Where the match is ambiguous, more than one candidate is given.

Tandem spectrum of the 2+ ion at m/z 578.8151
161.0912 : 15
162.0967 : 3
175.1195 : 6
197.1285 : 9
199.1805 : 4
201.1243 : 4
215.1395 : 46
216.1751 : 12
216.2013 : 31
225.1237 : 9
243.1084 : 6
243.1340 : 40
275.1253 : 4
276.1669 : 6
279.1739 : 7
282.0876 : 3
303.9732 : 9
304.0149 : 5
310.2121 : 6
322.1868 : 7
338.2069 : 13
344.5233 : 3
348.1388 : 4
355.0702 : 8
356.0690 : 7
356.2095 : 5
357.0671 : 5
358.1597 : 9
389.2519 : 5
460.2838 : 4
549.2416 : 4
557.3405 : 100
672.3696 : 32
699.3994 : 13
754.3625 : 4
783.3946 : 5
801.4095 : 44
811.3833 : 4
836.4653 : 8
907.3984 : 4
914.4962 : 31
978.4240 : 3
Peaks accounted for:
mz,ion
175.1195,y1
215.1395,a2
225.1237,b2-H2O
243.1340,b2
276.1669,y2
279.1739,y5(2+)
338.2069,b3-H2O
358.1597,internal IED
389.2519,y3
460.2838,y4
557.3405,y5
672.3696,y6
783.3946,y7-H2O
801.4095,y7
914.4962,y8
Peptide call: ELIEDPALTR (99%)
Modified residues: none
Molecular formula: C50H85N13O18
Explained intensity: 65%
Organism: Danio rerio
Measured neutral mass: 1155.616 Da

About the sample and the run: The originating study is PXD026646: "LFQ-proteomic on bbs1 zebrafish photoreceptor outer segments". The sample originates from Danio rerio. Sample conditions: material: photoreceptor outer segments (retina); genotype: bbs1 knockout; time: adult, 5 months; extract: sucrose gradient enriched outer segments. Digestion protease: trypsin. Peptides were fragmented with HCD and the spectra were recorded on Q Exactive HF.